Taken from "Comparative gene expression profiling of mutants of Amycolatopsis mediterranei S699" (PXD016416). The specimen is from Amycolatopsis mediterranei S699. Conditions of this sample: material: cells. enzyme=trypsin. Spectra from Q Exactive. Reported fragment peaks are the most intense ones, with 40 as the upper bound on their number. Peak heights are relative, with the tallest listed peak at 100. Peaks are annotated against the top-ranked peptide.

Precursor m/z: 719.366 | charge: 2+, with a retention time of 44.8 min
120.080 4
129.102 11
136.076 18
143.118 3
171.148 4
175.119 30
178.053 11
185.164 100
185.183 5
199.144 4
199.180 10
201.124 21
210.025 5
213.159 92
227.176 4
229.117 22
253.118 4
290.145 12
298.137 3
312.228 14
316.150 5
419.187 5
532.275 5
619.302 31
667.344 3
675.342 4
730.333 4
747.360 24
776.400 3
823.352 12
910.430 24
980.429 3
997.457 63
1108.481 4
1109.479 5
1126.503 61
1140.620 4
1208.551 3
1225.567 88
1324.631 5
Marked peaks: y1 +R 175.119 | y2 +D 290.145 | y3 +E 419.187 | y4 +L 532.275 | y5 +S 619.302 | y6 +Q 747.360 | y7 +Y 910.430 | y8 +S 997.457 | y9 +E 1126.503 | y10 +V 1225.567 | y11 +V 1324.631 | b2 +IV 213.159 | b3 +V 312.228 | y6-NH3 730.333 | y8-NH3 980.429 | y9-H2O 1108.481 | y9-NH3 1109.479 | y10-NH3 1208.551 | a2 185.164 | internal VV-CO 171.148 | internal VV 199.144 | internal SL 201.124 | internal VE 229.117 | internal VES-H2O 298.137 | internal VES 316.150 | immonium Y 136.076
Candidate sequences: {"IVVESYQSLEDR": "confident, 99%"}
Molecular formula: C62H100N16O23
Monoisotopic mass: 1436.7147 Da
Matched intensity: 89%
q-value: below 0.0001
Protein match: Ribosomal RNA small subunit methyltransferase H (rsmH, A0A9R0UBN4)
Organism: Amycolatopsis mediterranei